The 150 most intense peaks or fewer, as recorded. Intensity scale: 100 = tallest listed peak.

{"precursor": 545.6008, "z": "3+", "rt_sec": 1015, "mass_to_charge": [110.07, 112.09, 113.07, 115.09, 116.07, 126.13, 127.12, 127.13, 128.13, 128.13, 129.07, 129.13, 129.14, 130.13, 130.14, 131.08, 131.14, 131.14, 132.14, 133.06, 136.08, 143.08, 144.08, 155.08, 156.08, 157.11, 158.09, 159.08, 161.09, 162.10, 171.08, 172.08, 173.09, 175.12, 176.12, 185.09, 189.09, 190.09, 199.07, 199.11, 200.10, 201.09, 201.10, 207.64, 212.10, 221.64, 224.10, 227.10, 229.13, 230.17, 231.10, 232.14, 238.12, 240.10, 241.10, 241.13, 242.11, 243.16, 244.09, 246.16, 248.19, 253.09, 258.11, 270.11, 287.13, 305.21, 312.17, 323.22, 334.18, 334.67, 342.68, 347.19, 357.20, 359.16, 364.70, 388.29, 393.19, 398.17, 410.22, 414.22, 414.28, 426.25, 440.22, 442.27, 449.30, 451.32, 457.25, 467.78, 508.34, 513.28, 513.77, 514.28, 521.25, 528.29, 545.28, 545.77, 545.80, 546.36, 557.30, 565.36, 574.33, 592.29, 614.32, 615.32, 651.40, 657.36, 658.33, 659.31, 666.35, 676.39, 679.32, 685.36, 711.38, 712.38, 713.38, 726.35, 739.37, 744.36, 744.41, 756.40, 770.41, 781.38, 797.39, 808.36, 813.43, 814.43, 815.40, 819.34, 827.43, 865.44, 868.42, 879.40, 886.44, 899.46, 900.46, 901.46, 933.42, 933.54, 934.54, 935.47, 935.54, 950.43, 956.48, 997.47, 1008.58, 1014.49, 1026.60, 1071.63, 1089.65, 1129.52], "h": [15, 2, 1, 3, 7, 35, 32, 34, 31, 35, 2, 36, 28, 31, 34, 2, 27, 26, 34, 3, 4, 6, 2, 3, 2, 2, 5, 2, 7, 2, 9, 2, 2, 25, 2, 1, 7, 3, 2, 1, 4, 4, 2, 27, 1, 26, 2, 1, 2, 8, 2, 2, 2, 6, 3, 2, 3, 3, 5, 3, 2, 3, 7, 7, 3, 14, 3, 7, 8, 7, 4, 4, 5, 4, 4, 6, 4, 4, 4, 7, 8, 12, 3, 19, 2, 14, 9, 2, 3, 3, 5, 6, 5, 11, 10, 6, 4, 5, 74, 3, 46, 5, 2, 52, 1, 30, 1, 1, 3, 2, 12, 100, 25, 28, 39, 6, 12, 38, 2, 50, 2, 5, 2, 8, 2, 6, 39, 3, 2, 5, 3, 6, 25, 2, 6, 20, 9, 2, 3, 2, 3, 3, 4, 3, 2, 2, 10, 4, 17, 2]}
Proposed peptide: [+304.2071]-HDQAAESAQAM[+15.9949]R - confident
Modifications: a TMTpro tag on the N-terminus and oxidation on M11; Elemental formula: C59[13C]7H108N20[15N]2O24S; Error: +0.2 ppm; Intensity explained: 65%; Backbone bonds with an ion: 10 of 11; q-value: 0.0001; Source protein: Golgb1 protein (Golgb1, B2RWW2); Protein positions: 418-429; Species: Mus musculus; Neutral mass: 1633.781 Da; Stretches of unproven order: A10-M11
Explained peaks:
y1: 175.12
y3: 393.19
y4: 521.25
y5: 592.29
y6: 679.32
y7: 808.36
y8: 879.40
y9: 950.43
b1: 442.27
b1++: 221.64
b2: 557.30
b3: 685.36
b4: 756.40
b5: 827.43
b5++: 414.22
b6: 956.48
y1-H2O: 157.11
y1-NH3: 158.09
y4-CH4SO: 457.25
y5-CH4SO: 528.29
y6-CH4SO: 615.32
y7-CH4SO: 744.36
y8-CH4SO: 815.40
y9-CH4SO: 886.44
y10-CH4SO: 1014.49
y11-CH4SO: 1129.52
b3-H2O++: 334.18
b3-NH3++: 334.67
b4-NH3: 739.37
a1: 414.28
a3: 657.36
int. SAQ: 287.13
int. AAES: 359.16
Imm-H: 110.07
Imm-R-NH3: 112.09
intact tag: 305.21
tag reporter: 126.13
tag reporter: 127.12
tag reporter: 127.13
tag reporter: 128.13
tag reporter: 128.13
tag reporter: 129.13
tag reporter: 129.14
tag reporter: 130.13
tag reporter: 130.14
tag reporter: 131.14
tag reporter: 131.14
tag reporter: 132.14
y1 iso1: 176.12

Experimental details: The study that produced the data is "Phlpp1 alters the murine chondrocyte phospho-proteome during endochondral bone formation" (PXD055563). Species sampled: Mus musculus. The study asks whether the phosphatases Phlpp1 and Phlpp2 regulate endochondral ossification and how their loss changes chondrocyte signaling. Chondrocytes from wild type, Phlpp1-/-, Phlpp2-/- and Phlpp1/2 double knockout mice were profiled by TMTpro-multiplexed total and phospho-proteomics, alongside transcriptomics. Protease used: trypsin. The instrument in this experiment was Orbitrap Fusion Lumos.